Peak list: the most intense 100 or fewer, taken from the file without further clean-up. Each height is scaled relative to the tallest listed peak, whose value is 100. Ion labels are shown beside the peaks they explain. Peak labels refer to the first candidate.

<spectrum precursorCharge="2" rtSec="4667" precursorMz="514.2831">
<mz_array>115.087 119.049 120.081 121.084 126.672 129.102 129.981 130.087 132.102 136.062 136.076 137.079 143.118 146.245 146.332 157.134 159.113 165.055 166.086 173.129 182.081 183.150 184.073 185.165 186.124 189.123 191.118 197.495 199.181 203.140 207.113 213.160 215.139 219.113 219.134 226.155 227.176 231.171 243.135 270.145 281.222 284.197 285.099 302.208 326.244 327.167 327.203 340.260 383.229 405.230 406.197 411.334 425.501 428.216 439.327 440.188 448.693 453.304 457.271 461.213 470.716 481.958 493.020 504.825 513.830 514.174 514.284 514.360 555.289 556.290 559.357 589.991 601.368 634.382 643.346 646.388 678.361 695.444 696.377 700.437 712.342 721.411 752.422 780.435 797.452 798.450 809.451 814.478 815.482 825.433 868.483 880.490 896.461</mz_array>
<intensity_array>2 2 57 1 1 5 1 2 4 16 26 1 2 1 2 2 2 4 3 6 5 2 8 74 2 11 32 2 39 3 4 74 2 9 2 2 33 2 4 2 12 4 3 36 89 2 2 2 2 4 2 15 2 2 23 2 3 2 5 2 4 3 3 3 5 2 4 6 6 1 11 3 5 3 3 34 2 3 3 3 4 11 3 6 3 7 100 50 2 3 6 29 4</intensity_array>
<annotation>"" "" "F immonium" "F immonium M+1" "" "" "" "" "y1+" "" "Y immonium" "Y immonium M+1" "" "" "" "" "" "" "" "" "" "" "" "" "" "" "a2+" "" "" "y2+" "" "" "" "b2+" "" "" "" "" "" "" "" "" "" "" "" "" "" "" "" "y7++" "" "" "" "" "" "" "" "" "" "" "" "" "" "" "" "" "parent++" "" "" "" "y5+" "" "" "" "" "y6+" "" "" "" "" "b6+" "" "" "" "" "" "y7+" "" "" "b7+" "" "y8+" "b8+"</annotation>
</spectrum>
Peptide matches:
- FAYSSRIAI - 99%
Elemental formula: C48H74N12O13; Mass error: +1.8 ppm; Share of listed intensity explained: 32%; Bond coverage: 7 of 8; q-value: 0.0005; Protein: Kelch-like protein 25 (KLHL25, Q9H0H3); Residues: 104-112; Organism: Homo sapiens; Observed mass: 1026.552 Da; Residues whose order the peaks leave open: S5-R6

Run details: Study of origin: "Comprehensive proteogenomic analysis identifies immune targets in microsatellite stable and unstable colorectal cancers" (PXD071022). Organism(s): Homo sapiens. Sample details: material: primary tumor tissue (colon); clinical group: gastrointestinal stromal tumor; extract: HLA class I peptides (W6/32 immunoprecipitation). No protease was used to prepare these peptides. Analysis was carried out on Orbitrap Ascend.